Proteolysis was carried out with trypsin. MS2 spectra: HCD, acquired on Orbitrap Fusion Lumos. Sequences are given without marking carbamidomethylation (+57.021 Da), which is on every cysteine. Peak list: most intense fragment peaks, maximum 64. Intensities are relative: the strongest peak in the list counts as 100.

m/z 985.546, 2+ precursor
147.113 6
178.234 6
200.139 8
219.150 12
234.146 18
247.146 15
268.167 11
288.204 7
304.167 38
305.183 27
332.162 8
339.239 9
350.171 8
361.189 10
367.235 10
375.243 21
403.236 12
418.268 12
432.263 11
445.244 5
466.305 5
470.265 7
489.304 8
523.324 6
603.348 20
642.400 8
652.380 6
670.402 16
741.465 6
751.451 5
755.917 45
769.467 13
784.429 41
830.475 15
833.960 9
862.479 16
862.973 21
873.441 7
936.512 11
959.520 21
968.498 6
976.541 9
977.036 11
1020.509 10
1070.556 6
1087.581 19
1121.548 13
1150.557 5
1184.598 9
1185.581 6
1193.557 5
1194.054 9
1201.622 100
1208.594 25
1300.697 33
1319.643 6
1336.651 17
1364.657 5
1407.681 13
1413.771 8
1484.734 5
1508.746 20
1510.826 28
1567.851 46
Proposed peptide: VFGVGPLVNQENINALASK
Match confidence: secure, 99%
PTMs: none; Theoretical neutral mass: 1969.0633 Da; Share of listed intensity explained: 72%; Cleavages seen: 16 of 18; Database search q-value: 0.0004; Measured neutral mass: 1969.077 Da; Termini: one end was not made by the enzyme; Order not shown by the fragments: V1-F2, N12-I13
Assigned peaks: 147.113 [y1], 219.150 [a2], 234.146 [y2], 247.146 [b2], 268.167 [GPL internal], 304.167 [b3], 305.183 [y3], 361.189 [FGVG internal], 367.235 [VGPL internal], 375.243 [a4], 403.236 [b4], 418.268 [y4], 489.304 [y5], 603.348 [y6], 642.400 [a7], 652.380 [b7-H2O], 670.402 [b7], 741.465 [a8], 751.451 [b8-H2O], 755.917 [y14^2], 769.467 [b8], 784.429 [y15^2], 830.475 [y8], 833.960 [y16^2], 862.479 [y17^2], 959.520 [y9], 976.541 [precursor-H2O^2], 977.036 [precursor-NH3^2], 1070.556 [y10-NH3], 1087.581 [y10], 1184.598 [y11-NH3], 1201.622 [y11], 1300.697 [y12], 1413.771 [y13], 1510.826 [y14], 1567.851 [y15]